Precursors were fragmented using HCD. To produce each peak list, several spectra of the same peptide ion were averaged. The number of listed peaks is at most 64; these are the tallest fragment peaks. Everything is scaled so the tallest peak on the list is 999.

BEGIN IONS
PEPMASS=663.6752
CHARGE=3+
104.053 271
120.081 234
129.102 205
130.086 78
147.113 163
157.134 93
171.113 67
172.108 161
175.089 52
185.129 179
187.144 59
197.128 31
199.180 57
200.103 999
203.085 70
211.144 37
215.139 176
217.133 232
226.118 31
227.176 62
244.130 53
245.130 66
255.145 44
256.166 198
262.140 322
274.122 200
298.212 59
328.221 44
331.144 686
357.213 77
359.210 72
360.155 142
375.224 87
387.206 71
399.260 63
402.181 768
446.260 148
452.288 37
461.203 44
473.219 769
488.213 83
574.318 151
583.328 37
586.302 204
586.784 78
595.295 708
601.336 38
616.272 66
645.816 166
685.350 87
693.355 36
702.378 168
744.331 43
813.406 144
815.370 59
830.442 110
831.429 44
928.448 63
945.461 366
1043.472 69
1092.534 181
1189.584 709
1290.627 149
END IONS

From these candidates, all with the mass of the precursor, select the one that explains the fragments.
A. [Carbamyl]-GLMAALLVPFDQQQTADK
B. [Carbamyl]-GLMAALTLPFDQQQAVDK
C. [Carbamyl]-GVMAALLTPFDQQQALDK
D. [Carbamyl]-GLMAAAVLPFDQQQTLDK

C

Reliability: confident, 99%
Fragment annotation: 104.053 [immonium M] | 120.081 [immonium F] | 129.102 [y1-H2O] | 130.086 [y1-NH3] | 147.113 [y1] | 157.134 [AL-CO internal] | 172.108 [a2] | 175.089 [MA-CO internal] | 185.129 [AL internal] | 187.144 [LT-CO internal] | 197.128 [LT-H2O internal] | 199.180 [LL-CO internal] | 200.103 [b2] | 203.085 [MA internal] | 215.139 [LT internal] | 217.133 [PF-CO internal] | 227.176 [LL internal] | 244.130 [y2-H2O] | 245.130 [PF internal] | 256.166 [AAL internal] | 262.140 [y2] | 274.122 [MAA internal] | 298.212 [ALL internal] | 328.221 [LLT internal] | 331.144 [b3] | 357.213 [y3-H2O] | 360.155 [PFD internal] | 375.224 [y3] | 387.206 [MAAL internal] | 399.260 [ALLT internal] | 402.181 [b4] | 446.260 [y4] | 461.203 [TPFD internal] | 473.219 [b5] | 488.213 [PFDQ internal] | 574.318 [y5] | 586.302 [b6] | 586.784 [y10-NH3^2+] | 595.295 [y10^2+] | 616.272 [PFDQQ internal] | 645.816 [y11^2+] | 685.350 [y6-NH3] | 693.355 [y12-H2O^2+] | 702.378 [y6] | 744.331 [PFDQQQ internal] | 813.406 [y7-NH3] | 830.442 [y7] | 945.461 [y8] | 1092.534 [y9] | 1189.584 [y10] | 1290.627 [y11]